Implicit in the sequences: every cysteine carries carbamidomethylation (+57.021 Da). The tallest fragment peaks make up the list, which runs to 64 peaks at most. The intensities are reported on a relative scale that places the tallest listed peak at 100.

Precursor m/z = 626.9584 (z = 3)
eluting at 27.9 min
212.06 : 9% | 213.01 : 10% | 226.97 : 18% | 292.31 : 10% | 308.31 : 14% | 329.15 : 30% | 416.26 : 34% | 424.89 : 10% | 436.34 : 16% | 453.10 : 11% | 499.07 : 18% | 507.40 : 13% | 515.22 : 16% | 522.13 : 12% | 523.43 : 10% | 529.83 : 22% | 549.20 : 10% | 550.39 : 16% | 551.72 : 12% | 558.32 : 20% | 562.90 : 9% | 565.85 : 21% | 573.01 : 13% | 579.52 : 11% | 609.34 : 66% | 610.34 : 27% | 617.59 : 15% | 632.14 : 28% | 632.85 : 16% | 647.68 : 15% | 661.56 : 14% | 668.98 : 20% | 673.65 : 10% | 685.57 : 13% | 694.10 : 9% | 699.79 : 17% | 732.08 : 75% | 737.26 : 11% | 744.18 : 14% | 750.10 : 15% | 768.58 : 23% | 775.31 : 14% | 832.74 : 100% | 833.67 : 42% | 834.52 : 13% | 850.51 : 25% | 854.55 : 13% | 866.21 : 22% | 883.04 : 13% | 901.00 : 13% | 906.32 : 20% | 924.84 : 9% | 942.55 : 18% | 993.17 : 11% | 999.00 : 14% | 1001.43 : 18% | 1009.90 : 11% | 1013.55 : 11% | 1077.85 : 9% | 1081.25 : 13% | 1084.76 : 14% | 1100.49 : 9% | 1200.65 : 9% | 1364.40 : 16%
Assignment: YSISNTAEYGDYVSGPR [highly likely]
Share of listed intensity explained: 23%
Backbone bonds with an ion: 6 of 16
Protein match: Ketol-acid reductoisomerase (NADP(+)) (ilvC, A0A2T5IKW6)
Taxon: Trichococcus patagoniensis
Neutral mass: 1877.853 Da
Residues the ladder does not order: Y1-A7, G10-Y12, G15-R17
Fragment matches:
ion	m/z
b_13²⁺	732.08
y_4	416.26
y_3	329.15
y_8	850.51
b_8	866.21
y_5	515.22
b_12	1364.40
y_7-H2O	775.31
y_9²⁺	507.40
b_7	737.26
y_9	1013.55

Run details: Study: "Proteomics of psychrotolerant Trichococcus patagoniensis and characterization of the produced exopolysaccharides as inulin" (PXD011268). The sample comes from Trichococcus patagoniensis. Recorded for this sample: strain: DSM 18806T; material: cells; treatment: growth at 0 °C; extract: French press lysate, in-gel tryptic digest; fraction: gel slice c. The digest was prepared with trypsin. Fragmentation by CID; spectra measured on LTQ Orbitrap. Low-resolution MS/MS; allow 0.5 m/z on fragment masses.